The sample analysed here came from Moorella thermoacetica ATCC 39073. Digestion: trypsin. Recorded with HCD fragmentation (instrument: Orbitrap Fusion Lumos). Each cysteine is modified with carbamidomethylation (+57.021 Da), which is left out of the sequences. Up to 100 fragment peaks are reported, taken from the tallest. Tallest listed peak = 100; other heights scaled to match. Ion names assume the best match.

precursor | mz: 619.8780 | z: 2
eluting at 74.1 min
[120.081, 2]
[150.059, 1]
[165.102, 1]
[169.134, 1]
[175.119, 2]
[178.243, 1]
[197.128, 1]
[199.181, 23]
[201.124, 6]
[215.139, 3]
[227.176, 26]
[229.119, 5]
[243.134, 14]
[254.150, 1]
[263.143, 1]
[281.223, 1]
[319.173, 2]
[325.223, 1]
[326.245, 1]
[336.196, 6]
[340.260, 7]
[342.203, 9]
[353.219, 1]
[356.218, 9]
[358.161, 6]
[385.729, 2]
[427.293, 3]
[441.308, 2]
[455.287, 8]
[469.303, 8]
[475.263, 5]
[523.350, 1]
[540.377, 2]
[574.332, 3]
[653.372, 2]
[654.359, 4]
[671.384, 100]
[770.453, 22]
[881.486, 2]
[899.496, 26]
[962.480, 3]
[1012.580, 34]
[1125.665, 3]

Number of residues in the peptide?
Number of residues: 12.

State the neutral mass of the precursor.
Computed: 1237.741 Da. Method: (m/z − 1.00728) × 2.

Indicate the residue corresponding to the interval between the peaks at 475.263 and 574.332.
The two peaks differ by 99.069; this matches valine (V), residue mass 99.068.

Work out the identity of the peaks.
169.134 = int VP-28, 175.119 = y1, 197.128 = int VP, 199.181 = a2, 201.124 = int EV-28, 215.139 = int LE-28, 227.176 = b2, 229.119 = int EV, 243.134 = int LE, 254.150 = int PVG, 319.173 = y3, 336.196 = y7^2+, 340.260 = b3, 342.203 = int LEV, 353.219 = int VPVG, 356.218 = int LLE, 385.729 = y8^2+, 441.308 = a4, 455.287 = int LLEV, 469.303 = b4, 475.263 = y5, 574.332 = y6, 653.372 = y7-18, 654.359 = y7-17, 671.384 = y7, 770.453 = y8, 881.486 = y9-18, 899.496 = y9, 1012.580 = y10, 1125.665 = y11

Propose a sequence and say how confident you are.
ILLEVPVGVSGR, probability 0.99

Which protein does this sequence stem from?
Phosphate propanoyltransferase (Moth_1181, Q2RJ94), residues 4 to 15.

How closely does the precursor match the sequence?
Calculated m/z: 619.8770; error: +1.6 ppm.

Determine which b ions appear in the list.
b2, b3 and b4.

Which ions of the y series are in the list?
y1, y3, y5, y6, y7, y8, y9, y10 and y11.